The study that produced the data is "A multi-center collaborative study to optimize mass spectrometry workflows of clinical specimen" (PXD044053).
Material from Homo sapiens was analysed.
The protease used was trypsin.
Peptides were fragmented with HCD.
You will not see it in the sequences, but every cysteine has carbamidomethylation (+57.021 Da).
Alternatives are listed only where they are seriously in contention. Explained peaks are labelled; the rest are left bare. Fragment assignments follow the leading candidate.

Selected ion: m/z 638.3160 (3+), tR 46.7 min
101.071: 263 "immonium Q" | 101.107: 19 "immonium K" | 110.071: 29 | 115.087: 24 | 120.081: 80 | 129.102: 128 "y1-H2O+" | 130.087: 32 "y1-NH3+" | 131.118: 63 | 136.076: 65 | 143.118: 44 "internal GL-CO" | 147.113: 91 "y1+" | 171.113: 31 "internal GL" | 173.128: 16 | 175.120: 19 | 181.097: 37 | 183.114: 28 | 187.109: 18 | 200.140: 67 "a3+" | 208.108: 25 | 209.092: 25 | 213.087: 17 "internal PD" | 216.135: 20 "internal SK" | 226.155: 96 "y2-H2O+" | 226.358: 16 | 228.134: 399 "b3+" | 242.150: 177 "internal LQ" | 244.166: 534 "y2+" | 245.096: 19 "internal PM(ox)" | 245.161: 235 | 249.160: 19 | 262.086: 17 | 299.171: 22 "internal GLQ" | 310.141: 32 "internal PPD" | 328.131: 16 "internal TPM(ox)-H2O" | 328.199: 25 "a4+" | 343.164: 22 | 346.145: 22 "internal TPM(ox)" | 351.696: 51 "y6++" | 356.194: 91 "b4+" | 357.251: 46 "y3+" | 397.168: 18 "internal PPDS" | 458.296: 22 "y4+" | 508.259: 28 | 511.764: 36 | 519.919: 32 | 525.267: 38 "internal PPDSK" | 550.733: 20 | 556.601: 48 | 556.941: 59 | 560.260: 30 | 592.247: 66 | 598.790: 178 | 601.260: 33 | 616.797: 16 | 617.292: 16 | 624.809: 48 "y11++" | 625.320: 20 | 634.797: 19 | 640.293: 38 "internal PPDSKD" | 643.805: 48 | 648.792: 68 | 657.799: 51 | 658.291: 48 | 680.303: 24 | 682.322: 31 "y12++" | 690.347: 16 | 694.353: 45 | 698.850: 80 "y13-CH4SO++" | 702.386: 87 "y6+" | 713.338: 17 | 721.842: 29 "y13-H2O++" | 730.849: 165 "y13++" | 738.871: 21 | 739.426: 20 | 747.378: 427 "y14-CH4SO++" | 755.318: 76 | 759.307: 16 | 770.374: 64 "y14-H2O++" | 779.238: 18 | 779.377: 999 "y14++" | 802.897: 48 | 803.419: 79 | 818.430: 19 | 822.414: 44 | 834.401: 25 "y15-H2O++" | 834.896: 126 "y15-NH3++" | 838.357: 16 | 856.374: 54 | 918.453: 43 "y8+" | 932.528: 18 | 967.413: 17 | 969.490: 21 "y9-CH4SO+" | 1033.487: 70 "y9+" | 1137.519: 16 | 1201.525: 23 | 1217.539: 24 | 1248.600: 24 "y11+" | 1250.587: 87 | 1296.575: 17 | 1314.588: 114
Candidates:
  GGLQPPDSKDDTPM(ox)TLPK	99%
Modifications: oxidation on M14
Mass error: +0.7 ppm
Intensity explained: 66%
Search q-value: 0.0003
Precursor neutral mass: 1911.926 Da
Order not shown by the fragments: G1-L3, S8-K9, D11-T12, P13-M14